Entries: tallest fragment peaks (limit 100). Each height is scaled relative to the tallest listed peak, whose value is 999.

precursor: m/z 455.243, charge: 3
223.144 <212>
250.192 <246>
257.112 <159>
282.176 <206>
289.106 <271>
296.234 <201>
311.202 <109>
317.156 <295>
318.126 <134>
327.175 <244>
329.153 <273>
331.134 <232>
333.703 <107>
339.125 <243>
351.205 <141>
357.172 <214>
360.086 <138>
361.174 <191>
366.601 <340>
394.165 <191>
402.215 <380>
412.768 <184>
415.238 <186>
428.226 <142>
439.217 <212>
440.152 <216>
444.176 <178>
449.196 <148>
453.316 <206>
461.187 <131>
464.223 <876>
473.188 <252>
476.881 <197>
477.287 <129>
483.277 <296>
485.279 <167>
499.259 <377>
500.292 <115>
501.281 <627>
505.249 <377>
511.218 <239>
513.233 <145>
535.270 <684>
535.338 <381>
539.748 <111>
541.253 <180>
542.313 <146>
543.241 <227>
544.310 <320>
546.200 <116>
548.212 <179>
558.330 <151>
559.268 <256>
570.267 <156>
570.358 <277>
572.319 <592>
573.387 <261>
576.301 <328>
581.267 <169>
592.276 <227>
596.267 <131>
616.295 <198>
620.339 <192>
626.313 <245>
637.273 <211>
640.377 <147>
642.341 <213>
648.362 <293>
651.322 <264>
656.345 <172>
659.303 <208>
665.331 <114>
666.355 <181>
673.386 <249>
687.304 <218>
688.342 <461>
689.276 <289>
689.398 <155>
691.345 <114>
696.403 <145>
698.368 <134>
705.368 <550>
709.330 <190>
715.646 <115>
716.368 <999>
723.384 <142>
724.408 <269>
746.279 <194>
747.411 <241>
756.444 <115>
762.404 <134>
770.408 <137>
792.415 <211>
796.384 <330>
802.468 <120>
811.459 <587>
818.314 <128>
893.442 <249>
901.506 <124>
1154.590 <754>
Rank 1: KLC[+57.0215]VASGIAESTK (0.98)
Modifications: carbamidomethylation on C3 | Formula: C57H102N16O20S | Calculated monoisotopic mass: 1362.7177 Da | Cleavages seen: 6 of 12 | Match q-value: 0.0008 | Neutral mass: 1362.707 Da | Order not fixed by the main ion series: K1-C3, A9-K13
Matched peaks:
716.368: b7
535.270: y5
501.281: b4
572.319: b5
811.459: b8-18
705.368: y7
688.342: y7-17
402.215: b3
483.277: b4-18
648.362: y6
792.415: y8
415.238: b8^2
318.126: int(EST)
698.368: b7-18

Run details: Proteolytic enzyme: trypsin. Acquisition instrument: timsTOF Pro.